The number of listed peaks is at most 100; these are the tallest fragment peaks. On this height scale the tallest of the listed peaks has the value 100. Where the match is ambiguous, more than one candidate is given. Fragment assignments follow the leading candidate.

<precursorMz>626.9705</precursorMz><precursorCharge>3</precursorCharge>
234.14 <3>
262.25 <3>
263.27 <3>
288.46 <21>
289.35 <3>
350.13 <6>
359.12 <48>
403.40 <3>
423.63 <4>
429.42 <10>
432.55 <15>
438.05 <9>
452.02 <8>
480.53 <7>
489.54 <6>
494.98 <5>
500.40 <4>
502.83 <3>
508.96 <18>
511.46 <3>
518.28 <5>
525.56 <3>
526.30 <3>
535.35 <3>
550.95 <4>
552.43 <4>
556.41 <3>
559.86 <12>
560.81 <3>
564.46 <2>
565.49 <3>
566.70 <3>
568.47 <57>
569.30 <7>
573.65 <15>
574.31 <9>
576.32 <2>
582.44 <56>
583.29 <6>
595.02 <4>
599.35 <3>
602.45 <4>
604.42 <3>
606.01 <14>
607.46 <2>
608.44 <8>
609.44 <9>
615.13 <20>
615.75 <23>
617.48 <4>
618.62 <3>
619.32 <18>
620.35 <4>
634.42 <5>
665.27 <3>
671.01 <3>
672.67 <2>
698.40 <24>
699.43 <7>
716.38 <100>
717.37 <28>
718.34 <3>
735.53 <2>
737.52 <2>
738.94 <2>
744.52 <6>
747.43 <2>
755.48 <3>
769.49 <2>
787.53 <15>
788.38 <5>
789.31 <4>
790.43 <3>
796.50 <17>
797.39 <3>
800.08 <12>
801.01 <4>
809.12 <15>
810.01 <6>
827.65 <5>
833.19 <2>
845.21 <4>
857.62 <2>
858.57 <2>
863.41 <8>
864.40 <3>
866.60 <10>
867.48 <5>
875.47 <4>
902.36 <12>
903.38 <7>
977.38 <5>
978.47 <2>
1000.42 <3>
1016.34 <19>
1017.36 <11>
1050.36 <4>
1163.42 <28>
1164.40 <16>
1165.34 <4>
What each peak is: 518.28 is y4; 619.32 is y5; 716.38 is y6; 359.12 is y6^2; 863.41 is y7; 432.55 is y7^2; 977.38 is y8; 809.12 is y13^2; 866.60 is y14^2; 902.36 is b7; 1016.34 is b8; 508.96 is b8^2; 1163.42 is b9; 582.44 is b9^2; 796.50 is b13^2; 698.40 is y6-H2O; 800.08 is y13-H2O^2; 787.53 is b13-H2O^2; 573.65 is b9-H2O^2 or b9-NH3^2; 620.35 is y5+i; 699.43 is y6-H2O+i; 717.37 is y6+i; 864.40 is y7+i; 903.38 is b7+i; 978.47 is y8+i; 1017.36 is b8+i; 1164.40 is b9+i
Match: FDEFHLINFPTDDLR
ID confidence: 99%
Elemental formula: C87H123N21O26
Monoisotopic mass: 1877.8948 Da
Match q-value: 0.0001
Protein's organism: Bemisia tabaci
Precursor neutral mass: 1877.890 Da
Order not shown by the fragments: E3-I7, L14-R15

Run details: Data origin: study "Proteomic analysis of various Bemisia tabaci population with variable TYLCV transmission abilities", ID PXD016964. The sample was sourced from Bemisia tabaci. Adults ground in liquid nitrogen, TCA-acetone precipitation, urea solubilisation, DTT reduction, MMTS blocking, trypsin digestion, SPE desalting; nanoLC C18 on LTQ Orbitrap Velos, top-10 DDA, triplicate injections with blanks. Conditions of this sample: material: whole adult insects; medium: cotton seedlings. Cleaved with trypsin. The mass spectrometer was LTQ Orbitrap Velos. Low-resolution MS/MS; allow 0.5 m/z on fragment masses.